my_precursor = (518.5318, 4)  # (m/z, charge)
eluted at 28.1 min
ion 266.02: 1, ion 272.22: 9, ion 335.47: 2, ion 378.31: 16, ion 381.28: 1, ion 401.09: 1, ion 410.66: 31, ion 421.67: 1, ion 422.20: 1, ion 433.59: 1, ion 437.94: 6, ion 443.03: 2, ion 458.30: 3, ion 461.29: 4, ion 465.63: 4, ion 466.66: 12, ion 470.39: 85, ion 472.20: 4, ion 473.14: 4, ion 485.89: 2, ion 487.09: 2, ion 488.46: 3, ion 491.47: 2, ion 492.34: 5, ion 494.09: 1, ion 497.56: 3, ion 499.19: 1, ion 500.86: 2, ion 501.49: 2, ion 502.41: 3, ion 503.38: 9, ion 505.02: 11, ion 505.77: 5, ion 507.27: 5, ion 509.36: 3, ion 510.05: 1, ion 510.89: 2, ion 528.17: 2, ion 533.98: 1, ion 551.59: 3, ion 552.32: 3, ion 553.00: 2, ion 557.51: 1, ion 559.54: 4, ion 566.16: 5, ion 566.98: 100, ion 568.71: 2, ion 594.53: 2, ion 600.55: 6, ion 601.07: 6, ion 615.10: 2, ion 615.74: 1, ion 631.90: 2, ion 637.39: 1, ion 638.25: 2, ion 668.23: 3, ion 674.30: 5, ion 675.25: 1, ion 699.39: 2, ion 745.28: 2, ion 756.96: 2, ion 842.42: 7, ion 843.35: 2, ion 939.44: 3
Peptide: (tmtpro)-K(tmtpro)HEEPPADSAEPR
Confidence: very strong, 99%
Formula: C77[13C]14H145N21[15N]4O29
Calculated monoisotopic mass: 2070.0991 Da
Cleavages seen: 8 of 12
Species: Mus musculus
Measured neutral mass: 2070.098 Da
Order taken from the database: K1-H2, P6-A7, A10-E11, P12-R13
Marked peaks:
272.22 → y2
472.20 → y4
674.30 → y6
842.42 → y8
939.44 → y9
470.39 → y9^2
437.94 → b2^2
502.41 → b3^2
566.98 → b4^2
699.39 → b7^2
466.66 → b7^3
505.02 → b8^3
675.25 → y6 iso1
843.35 → y8 iso1

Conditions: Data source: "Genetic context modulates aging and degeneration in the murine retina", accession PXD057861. organism=Mus musculus. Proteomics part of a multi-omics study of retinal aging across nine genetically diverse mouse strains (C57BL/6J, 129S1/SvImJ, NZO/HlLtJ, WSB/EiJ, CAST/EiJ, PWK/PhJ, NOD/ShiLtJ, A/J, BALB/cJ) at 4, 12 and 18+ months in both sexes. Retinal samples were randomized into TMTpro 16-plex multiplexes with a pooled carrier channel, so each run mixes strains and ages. Sample conditions: material: retina; mixed conditions: nine mouse strains at 4, 12 and 18 months, both sexes, plus pooled carrier channel. Digestion: trypsin. The measurements used Orbitrap Eclipse as the mass spectrometer and CID for fragmentation. Fragment masses are of low resolution, good to about 0.5 m/z.